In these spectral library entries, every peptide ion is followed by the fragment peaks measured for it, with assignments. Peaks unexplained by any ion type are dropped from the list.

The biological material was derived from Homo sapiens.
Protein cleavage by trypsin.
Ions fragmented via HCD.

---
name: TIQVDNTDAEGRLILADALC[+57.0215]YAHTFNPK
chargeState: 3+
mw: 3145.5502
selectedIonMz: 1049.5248
mz_array: [101.071, 110.071, 129.102, 147.113, 187.144, 200.139, 215.139, 228.134, 244.165, 343.160, 343.197, 358.209, 442.266, 505.277, 569.261, 606.325, 625.802, 661.319, 661.819, 707.355, 743.383, 814.422, 977.483, 1030.546, 1130.581, 1137.513, 1188.080, 1250.605, 1295.646, 1321.637, 1322.638, 1344.647, 1353.157, 1394.174, 1402.695, 1436.662, 1458.208, 1466.726]
intensity_array: [355, 62, 68, 60, 1000, 119, 378, 95, 249, 58, 558, 99, 97, 89, 94, 147, 55, 66, 72, 80, 179, 141, 165, 78, 137, 254, 61, 111, 145, 106, 109, 102, 291, 81, 238, 81, 99, 115]
label: ["Q immonium", "H immonium", "y1-18", "y1", "a2", "int(QV-28)", "b2", "int(QV)", "y2", "int(QVD)", "b3", "y3", "b4", "y4", "y9^2", "y5", "y10^2", "y11^2", "y11^2 iso1", "b13^2", "y6", "y7", "y8", "y18^2", "y20^2", "y9", "y21^2", "y10", "y23^2", "y11", "y11 iso1", "y24-17^2", "y24^2", "y25-17^2", "y25^2", "y12", "y26-17^2", "y26^2"]
Conf.: almost certain

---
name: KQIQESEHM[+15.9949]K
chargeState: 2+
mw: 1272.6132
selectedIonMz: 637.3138
mz_array: [110.071, 129.102, 239.151, 240.133, 294.148, 342.251, 370.245, 431.204, 490.743, 564.260, 605.313, 628.798, 904.376, 953.471, 980.479, 1017.454]
intensity_array: [154, 523, 76, 168, 164, 38, 73, 49, 69, 85, 1000, 63, 143, 155, 133, 225]
label: ["H immonium", "y1-18", "b2-18", "b2-17", "y2", "a3", "b3", "y3", "b8^2", "b9^2", "prec-64^2", "prec-17^2", "y7", "y8-64", "b8", "y8"]
Conf.: almost certain